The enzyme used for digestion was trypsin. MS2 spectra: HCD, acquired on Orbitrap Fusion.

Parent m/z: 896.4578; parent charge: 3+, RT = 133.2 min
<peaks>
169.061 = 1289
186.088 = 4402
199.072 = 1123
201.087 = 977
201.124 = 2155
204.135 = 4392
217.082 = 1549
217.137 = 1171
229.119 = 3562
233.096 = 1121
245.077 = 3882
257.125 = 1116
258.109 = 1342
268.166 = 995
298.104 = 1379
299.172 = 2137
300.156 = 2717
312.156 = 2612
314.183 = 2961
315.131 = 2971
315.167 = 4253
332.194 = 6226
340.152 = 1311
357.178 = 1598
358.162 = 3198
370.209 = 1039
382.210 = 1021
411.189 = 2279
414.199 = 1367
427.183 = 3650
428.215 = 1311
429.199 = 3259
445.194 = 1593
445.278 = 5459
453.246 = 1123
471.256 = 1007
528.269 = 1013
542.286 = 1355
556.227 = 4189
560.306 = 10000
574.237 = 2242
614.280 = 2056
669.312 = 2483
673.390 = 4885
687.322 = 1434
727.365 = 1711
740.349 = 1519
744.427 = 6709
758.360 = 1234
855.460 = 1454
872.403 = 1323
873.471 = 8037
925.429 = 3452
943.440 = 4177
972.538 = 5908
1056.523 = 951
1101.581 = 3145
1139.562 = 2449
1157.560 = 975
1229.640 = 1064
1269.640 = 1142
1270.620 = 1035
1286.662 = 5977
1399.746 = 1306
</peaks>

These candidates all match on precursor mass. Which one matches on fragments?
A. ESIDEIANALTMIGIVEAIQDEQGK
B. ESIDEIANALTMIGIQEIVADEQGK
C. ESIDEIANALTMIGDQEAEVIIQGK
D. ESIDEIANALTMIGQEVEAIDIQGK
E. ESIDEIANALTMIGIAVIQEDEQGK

Choice D, ESIDEIANALTMIGQEVEAIDIQGK.

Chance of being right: 99%
Fragment annotation: y(5) = 560.306; y(8) = 873.471; y(7) = 744.427; y(3) = 332.194; y(12) = 1286.662; y(9) = 972.538; y(4) = 445.278; y(6) = 673.390; internal AN = 186.088; y(2) = 204.135; y(3)-NH3 = 315.167; b(5)-H2O = 556.227; b(9) = 943.440; internal DE = 245.077; b(4)-H2O = 427.183; internal ID = 229.119; b(9)-H2O = 925.429; internal DEIA = 429.199; internal IDE = 358.162; y(10) = 1101.581; internal GQE = 315.131; y(3)-H2O = 314.183; internal VEA = 300.156; b(3)-H2O = 312.156; b(6)-H2O = 669.312; b(11)-H2O = 1139.562; b(5) = 574.237; internal SI = 201.124; internal IAN = 299.172; internal QEV = 357.178; b(4) = 445.194; b(2) = 217.082; b(7)-H2O = 740.349; y(8)-H2O = 855.460; b(6) = 687.322; internal GQEV = 414.199; internal QE = 258.109; b(8) = 872.403; internal IDE-H2O = 340.152; internal EIAN = 428.215; y(13) = 1399.746; b(7) = 758.360; y(12)-NH3 = 1269.640; b(2)-H2O = 199.072; internal TM = 233.096; internal ANA = 257.125; y(11) = 1229.640; internal IANA = 370.209; internal EA = 201.087; b(10) = 1056.523